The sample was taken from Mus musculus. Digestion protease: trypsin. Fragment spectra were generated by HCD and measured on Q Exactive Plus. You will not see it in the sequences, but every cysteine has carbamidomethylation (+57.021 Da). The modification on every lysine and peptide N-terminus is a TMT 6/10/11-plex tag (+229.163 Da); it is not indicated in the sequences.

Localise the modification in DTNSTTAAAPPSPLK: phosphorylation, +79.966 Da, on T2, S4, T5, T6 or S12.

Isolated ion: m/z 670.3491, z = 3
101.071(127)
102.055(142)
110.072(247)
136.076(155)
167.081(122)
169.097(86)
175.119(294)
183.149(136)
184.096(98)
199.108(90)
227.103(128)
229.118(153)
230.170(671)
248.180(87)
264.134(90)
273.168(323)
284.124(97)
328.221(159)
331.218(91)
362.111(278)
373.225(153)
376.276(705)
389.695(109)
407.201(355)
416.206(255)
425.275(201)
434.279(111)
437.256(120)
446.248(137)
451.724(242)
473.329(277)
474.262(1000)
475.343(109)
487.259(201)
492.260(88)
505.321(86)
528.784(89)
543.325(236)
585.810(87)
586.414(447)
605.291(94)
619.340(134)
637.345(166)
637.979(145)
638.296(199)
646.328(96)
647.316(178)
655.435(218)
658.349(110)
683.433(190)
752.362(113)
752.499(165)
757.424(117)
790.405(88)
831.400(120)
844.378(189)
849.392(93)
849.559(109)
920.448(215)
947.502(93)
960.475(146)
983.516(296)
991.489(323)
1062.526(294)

S12 carries the modification: DTNSTTAAAPPS[Phospho]PLK. S12 fits y6²⁺ at 474.262, b8 at 991.489 and b9 at 1062.526; the alternative, T6, fails to. Agreement with y6²⁺ at 474.262, b8 at 991.489 and b9 at 1062.526 is found for S12 but not for T5. Judged by y6²⁺ at 474.262, b8 at 991.489 and b9 at 1062.526, the fit is to S12 and not to S4.

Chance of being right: 0.99
Peaks accounted for:
mz,ion
376.276,y1 +K
586.414,y3 +PL
947.502,y6 +PPS[Phospho]
474.262,y6²⁺
446.248,b2 +DT
647.316,b4 +NS
920.448,b7 +TTA
991.489,b8 +A
1062.526,b9 +A
655.435,y4-H3PO4
328.221,y4-H3PO4²⁺
752.499,y5-H3PO4
425.275,y6-H3PO4²⁺
831.400,b6-H2O
362.111,internal PPS[Phospho]
230.170,tag ion